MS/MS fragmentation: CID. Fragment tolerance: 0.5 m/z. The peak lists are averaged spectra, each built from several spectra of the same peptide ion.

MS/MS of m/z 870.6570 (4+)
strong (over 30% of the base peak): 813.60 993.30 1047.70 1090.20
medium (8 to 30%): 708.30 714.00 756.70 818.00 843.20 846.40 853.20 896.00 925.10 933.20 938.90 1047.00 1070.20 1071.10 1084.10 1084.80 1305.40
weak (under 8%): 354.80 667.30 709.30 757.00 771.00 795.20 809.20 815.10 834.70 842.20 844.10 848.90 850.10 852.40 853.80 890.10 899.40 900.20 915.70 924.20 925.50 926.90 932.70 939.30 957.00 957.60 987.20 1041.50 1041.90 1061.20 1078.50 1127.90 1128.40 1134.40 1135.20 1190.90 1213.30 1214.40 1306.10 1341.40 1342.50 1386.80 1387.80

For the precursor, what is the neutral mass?
Applying (m/z − 1.00728) × 4 yields 3478.599 Da.

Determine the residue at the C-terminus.
R, arginine.

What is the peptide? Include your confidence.
VLQYYQEC[+57.0215]EKPEDLGSANVQKEYPSSFDR
Match confidence: confident

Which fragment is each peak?
ion	m/z
y6	708.30
y6^2+	354.80
y9	1128.40
y15^2+	843.20
y16^2+	899.40
y17^2+	957.00
y19^2+	1070.20
y19^3+	714.00
y20^3+	756.70
y23^3+	896.00
y24^3+	938.90
y27^3+	1090.20
b5	667.30
b6	795.20
b9	1213.30
b10	1341.40
b15^2+	926.90
b22^2+	1305.40
b23^2+	1386.80
b23^3+	925.10
y22^3+ or y7-H2O	853.20
y6 13C	709.30
b9 13C	1214.40
b10 13C	1342.50

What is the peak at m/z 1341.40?
Assignment for m/z 1341.40: b10, i.e. the first 10 residues (VLQYYQECEK), charge 1+.

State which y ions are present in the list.
y6, y9, y15, y16, y17, y19, y20, y23, y24 and y27.

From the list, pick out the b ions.
b5, b6, b9, b10, b15, b22 and b23.